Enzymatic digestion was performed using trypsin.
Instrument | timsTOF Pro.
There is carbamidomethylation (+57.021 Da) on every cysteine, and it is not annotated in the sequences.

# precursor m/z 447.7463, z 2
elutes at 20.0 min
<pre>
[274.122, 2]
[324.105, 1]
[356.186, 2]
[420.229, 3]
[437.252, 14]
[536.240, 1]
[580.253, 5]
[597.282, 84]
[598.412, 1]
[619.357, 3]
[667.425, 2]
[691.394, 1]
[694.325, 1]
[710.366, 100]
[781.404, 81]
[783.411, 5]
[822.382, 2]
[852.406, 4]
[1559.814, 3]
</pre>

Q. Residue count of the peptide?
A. Residues: 7.

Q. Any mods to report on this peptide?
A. No, nothing to report.

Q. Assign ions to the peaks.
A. 437.252: y3; 597.282: y4; 710.366: y5; 781.404: y6; 420.229: y3-NH3; 580.253: y4-NH3; 274.122: int(IC)

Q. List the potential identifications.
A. LAICYVR (98%)

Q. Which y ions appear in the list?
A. y3, y4, y5 and y6.

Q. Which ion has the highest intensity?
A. mz=710.366; ion=y5; description=the last 5 residues (ICYVR), charge 1+

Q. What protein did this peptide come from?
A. Clathrin heavy chain (L915_08423, W2GVQ7), residues 1243 to 1249 (shared; other genes: 1).